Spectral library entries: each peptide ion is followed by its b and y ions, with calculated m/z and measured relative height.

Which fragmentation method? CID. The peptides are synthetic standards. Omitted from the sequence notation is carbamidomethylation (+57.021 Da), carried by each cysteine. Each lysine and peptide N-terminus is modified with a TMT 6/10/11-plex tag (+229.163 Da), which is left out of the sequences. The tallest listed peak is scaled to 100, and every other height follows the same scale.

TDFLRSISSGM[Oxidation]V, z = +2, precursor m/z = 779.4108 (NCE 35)
- 1112.577 [46] y10
- 1062.615 [8] b7
- 862.498 [8] b5
- 720.871 [69] b11++
- 706.397 [8] b4
- 647.354 [31] b10++
- 618.843 [8] b9++
- 593.313 [8] b3
- 575.327 [15] b8++
- 531.811 [8] b7++
- 446.245 [100] b2

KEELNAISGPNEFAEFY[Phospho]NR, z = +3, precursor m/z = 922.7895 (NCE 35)
- 1694.721 [2] y14
- 1623.684 [5] y13
- 1510.600 [34] y12
- 1423.568 [22] y11
- 1400.815 [9] b9
- 1366.546 [19] y10
- 1343.793 [17] b8
- 1296.625 [8] b18++
- 1269.494 [8] y9
- 1256.761 [32] b7
- 1239.603 [7] b17++
- 1155.451 [5] y8
- 1143.677 [14] b6
- 1118.089 [13] b16++
- 1090.470 [6] y18++
- 1072.640 [8] b5
- 1044.554 [32] b15++
- 1026.408 [33] y7
- 980.033 [25] b14++
- 961.428 [2] y16++
- 958.597 [5] b4
- 944.514 [23] b13++
- 904.886 [23] y15++
- 879.340 [34] y6
- 870.980 [44] b12++
- 847.864 [6] y14++
- 845.513 [7] b3
- 812.346 [4] y13++
- 808.303 [5] y5
- 806.459 [15] b11++
- 755.804 [11] y12++
- 749.438 [3] b10++
- 716.471 [5] b2
- 712.288 [10] y11++
- 700.911 [25] b9++
- 683.777 [11] y10++
- 679.260 [27] y4
- 672.400 [47] b8++
- 628.884 [60] b7++
- 587.428 [6] b1
- 578.229 [1] y8++
- 572.342 [100] b6++
- 536.824 [48] b5++
- 532.192 [13] y3
- 513.708 [1] y7++
- 479.802 [7] b4++
- 423.260 [11] b3++
- 358.739 [7] b2++
- 289.162 [1] y2

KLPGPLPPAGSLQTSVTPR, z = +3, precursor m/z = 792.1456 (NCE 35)
- 1674.917 [3] y17
- 1520.843 [1] y15
- 1423.790 [1] y14
- 1310.706 [39] y13
- 1213.654 [26] y12
- 1116.601 [5] y11
- 1100.659 [1] b18++
- 1064.723 [55] b6
- 1052.133 [3] b17++
- 1045.564 [8] y10
- 1001.609 [1] b16++
- 988.542 [3] y9
- 951.639 [2] b5
- 908.558 [3] b14++
- 901.510 [3] y8
- 894.504 [1] y18++
- 858.035 [4] b13++
- 854.586 [5] b4
- 837.962 [7] y17++
- 760.925 [2] y15++
- 737.463 [5] b11++
- 700.512 [17] b2
- 693.947 [4] b10++
- 665.437 [6] b9++
- 660.367 [5] y6
- 655.857 [100] y13++
- 607.330 [9] y12++
- 587.428 [9] b1
- 581.392 [10] b7++
- 559.320 [16] y5
- 532.865 [88] b6++
- 523.285 [1] y10++
- 476.323 [8] b5++
- 472.288 [1] y4
- 427.797 [23] b4++
- 399.286 [2] b3++
- 373.219 [2] y3
- 350.760 [8] b2++
- 294.218 [4] b1++
- 280.164 [2] y5++
- 272.172 [2] y2